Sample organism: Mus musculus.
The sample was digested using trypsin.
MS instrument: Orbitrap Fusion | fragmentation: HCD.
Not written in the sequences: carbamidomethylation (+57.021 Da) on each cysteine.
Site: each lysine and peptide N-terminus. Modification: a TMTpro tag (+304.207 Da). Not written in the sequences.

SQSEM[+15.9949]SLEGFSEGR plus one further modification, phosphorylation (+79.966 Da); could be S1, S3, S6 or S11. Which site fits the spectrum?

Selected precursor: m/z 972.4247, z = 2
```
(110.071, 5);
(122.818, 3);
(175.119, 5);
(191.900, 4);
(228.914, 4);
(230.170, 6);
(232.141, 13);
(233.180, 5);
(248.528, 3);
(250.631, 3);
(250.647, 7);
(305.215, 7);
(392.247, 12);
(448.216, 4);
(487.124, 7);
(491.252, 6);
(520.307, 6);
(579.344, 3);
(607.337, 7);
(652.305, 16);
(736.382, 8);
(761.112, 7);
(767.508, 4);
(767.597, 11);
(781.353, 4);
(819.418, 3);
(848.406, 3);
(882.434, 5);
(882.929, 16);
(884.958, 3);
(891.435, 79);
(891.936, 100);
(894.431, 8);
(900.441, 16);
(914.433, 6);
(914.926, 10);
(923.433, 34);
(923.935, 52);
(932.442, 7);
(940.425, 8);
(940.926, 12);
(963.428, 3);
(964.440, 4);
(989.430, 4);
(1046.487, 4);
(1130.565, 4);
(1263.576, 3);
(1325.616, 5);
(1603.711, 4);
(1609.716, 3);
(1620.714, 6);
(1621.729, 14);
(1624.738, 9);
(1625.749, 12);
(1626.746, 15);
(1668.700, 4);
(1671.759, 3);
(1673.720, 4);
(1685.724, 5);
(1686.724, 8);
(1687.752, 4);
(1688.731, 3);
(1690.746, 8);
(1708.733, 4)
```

SQSEM[+15.9949]S[+79.9663]LEGFSEGR, with S6 as the site. Localization to S6 is in line with b3 at 607.337 and b4 at 736.382; localization to S3 is not. On the basis of b1 at 392.247, b3 at 607.337 and b4 at 736.382, the site that fits is S6, not S1. Take y6 at 652.305, y7 at 781.353 and y8 at 894.431: this evidence fits S6 and not S11.

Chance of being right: 98%
Annotation: precursor-H3PO4++ isotope (923.935); precursor-H3PO4++ (923.433); y6 (652.305); y2 (232.141); b1 (392.247); precursor-CH4SO++ isotope (940.926); b4 (736.382); precursor-CH4SO++ (940.425); y8 (894.431); b3 (607.337); whole tag (305.215); b2 (520.307); y1 (175.119); y7 (781.353); y4 (448.216); b13-H3PO4 (1671.759); b5-CH4SO (819.418); precursor-H2O++ (963.428); a3 (579.344)